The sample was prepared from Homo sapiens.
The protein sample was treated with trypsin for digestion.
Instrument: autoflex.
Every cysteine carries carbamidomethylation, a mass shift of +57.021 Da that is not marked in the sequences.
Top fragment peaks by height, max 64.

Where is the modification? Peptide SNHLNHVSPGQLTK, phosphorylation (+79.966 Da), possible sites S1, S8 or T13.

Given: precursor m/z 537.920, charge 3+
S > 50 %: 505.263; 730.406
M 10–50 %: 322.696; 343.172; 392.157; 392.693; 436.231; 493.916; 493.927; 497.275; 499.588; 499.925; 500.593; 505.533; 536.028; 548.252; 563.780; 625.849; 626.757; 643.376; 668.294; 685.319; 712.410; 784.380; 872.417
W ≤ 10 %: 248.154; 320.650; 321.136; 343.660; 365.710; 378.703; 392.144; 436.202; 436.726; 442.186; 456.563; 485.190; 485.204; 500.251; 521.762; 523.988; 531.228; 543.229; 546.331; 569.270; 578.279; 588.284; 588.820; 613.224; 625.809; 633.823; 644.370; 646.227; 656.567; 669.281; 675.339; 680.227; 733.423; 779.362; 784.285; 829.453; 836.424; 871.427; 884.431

Modification at S1 explains y7++ at 365.710, b6++ at 392.144 and y7 at 730.406; modification at S8 does not. Take b6++ at 392.144, y6 at 643.376 and y7 at 730.406: this evidence fits S1 and not T13. With the modification at S1, the peptide reads S[+79.9663]NHLNHVSPGQLTK.

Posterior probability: 99%
Fragment matches: b3-H3PO4 at 321.136; y7++ at 365.710; b6++ at 392.144; b7-H3PO4++ at 392.693; b8++ at 485.204; precursor-H3PO4+++ at 505.263; y5 at 546.331; b5-H3PO4 at 548.252; y11-NH3++ at 588.820; b12-H3PO4++ at 633.823; y6 at 643.376; b5 at 646.227; b6-H3PO4 at 685.319; y7-H2O at 712.410; y7 at 730.406; b7-H3PO4 at 784.380; b8-H3PO4 at 871.427